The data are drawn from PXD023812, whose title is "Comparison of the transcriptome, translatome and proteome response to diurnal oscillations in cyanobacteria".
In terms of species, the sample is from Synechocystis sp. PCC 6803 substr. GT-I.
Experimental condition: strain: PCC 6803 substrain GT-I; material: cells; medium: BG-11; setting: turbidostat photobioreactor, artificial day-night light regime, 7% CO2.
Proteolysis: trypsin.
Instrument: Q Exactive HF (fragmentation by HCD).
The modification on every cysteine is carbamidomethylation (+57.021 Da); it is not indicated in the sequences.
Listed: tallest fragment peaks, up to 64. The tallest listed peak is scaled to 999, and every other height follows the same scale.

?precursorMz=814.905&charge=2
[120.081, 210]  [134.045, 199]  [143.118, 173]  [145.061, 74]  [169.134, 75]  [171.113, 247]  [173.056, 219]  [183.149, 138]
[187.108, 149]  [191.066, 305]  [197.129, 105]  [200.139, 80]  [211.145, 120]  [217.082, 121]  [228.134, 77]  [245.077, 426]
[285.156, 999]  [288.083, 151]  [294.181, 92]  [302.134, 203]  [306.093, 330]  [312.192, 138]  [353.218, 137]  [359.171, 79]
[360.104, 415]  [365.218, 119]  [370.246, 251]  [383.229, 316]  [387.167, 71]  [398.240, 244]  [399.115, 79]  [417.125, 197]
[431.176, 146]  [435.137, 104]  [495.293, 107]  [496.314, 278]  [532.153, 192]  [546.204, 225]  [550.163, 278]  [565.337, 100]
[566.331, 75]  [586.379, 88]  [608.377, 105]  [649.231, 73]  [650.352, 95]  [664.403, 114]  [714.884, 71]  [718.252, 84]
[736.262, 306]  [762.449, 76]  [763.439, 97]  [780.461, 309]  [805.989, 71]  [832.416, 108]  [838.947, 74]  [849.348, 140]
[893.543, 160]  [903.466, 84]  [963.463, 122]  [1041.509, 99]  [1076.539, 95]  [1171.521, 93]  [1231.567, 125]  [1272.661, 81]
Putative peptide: GLNLPITAISVDEDGD
Probability: 99%
Calculated monoisotopic mass: 1627.7941 Da
From protein: High-affinity branched-chain amino acid transport ATP-binding protein (livG, Q55614)
Taxon: Synechocystis sp.
Measured neutral mass: 1627.795 Da
Residues whose order the peaks leave open: G1-L2, T7-A8
Peak annotations: y1 134.045 | a2 143.118 | b2 171.113 | y2-H2O 173.056 | internal LP-CO 183.149 | internal SV 187.108 | y2 191.066 | internal LN-CO 200.139 | internal LP 211.145 | internal DE-CO 217.082 | internal LN 228.134 | internal DE 245.077 | b3 285.156 | y3-H2O 288.083 | internal PIT-H2O 294.181 | internal SVD 302.134 | y3 306.093 | internal PIT 312.192 | internal DED 360.104 | a4 370.246 | internal PITA 383.229 | b4 398.240 | y4-H2O 417.125 | internal SVDE 431.176 | y4 435.137 | b5 495.293 | internal PITAI 496.314 | y5-H2O 532.153 | y5 550.163 | b6 608.377 | y6 649.231 | y7-H2O 718.252 | y7 736.262 | b8-H2O 762.449 | b8-NH3 763.439 | b8 780.461 | y8 849.348 | b9 893.543 | y12 1231.567